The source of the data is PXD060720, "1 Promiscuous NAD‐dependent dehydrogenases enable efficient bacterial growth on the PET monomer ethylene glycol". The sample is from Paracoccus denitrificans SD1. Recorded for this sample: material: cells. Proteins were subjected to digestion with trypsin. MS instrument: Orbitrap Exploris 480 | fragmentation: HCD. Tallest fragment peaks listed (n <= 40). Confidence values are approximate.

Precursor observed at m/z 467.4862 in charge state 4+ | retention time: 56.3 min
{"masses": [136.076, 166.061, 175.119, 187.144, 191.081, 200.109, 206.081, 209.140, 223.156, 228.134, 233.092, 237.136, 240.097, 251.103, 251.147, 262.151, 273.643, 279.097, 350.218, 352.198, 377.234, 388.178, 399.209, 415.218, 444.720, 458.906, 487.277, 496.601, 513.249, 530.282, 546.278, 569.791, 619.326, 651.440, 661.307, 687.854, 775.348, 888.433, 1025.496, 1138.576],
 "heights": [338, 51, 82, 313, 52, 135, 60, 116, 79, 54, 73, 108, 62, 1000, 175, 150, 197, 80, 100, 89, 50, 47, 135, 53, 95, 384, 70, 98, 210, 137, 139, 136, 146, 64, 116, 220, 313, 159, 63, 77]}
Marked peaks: y_1+ = 175.119, y_2+ = 262.151, y_3+ = 399.209, y_3++ = 200.109, y_4+ = 546.278, y_4++ = 273.643, y_5+ = 661.307, y_6+ = 775.348, y_6++ = 388.178, y_7+ = 888.433, y_7++ = 444.720, y_8+ = 1025.496, y_8++ = 513.249, y_9+ = 1138.576, y_9++ = 569.791, y_10++ = 619.326, y_11++ = 687.854, y_11+++ = 458.906, y_12+++ = 496.601, y_13+++ = 530.282, b_2+ = 279.097, a_2+ = 251.103, HV-CO internal = 209.140, IN internal = 228.134, HV internal = 237.136, LHV internal = 350.218, TLH internal = 352.198, HVLH internal = 487.277, Imm-Y = 136.076
Potential peptides: {"DYTLHVLHINDFHSR": 0.99}
PTMs: none; Chemical formula: C84H123N25O24; Monoisotopic mass: 1865.9173 Da; Share of listed intensity explained: 83%; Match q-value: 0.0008; Organism: Paracoccus denitrificans; Neutral mass: 1865.916 Da; Stretches of unproven order: D1-Y2